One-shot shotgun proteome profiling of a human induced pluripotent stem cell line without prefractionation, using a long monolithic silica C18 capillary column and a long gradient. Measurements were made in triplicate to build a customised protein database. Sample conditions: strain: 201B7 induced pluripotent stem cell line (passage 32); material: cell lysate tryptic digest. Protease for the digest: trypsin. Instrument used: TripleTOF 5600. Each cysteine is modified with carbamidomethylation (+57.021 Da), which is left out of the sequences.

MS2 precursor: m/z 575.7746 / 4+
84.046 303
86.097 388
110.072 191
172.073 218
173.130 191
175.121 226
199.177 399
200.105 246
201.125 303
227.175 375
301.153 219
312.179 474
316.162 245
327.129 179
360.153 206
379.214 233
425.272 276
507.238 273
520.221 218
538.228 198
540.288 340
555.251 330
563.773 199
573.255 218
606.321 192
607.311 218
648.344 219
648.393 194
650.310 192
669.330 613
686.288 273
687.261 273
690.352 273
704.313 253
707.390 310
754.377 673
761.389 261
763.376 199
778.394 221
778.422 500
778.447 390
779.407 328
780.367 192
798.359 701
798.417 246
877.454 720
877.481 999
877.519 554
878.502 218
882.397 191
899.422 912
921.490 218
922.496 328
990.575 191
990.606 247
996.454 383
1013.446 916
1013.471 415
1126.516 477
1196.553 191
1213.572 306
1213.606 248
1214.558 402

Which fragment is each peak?
175.121 -> y1+; 312.179 -> y2+; 540.288 -> y4+; 669.330 -> y5+; 798.359 -> y6+; 899.422 -> y7+; 1013.471 -> y8+; 507.238 -> y8++; 563.773 -> y9++; 1213.572 -> y10+; 763.376 -> y13++; 172.073 -> b2+; 573.255 -> b6+; 704.313 -> b7+; 780.367 -> y6-H2O+; 882.397 -> y7-NH3+; 996.454 -> y8-NH3+; 1196.553 -> y10-NH3+; 690.352 -> y12-H2O++; 754.377 -> y13-H2O++; 327.129 -> b4-NH3+; 555.251 -> b6-H2O+; 686.288 -> b7-H2O+; 173.130 -> int LS-CO; 200.105 -> int AQ; 201.125 -> int LS; 86.097 -> imm L/I; 110.072 -> imm H

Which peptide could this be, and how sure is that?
{"GNTATQMAQALSLNTEEDIHR": "99%"}

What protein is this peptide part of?
Serpin B9 (SERPINB9, P50453), residues 48 to 68.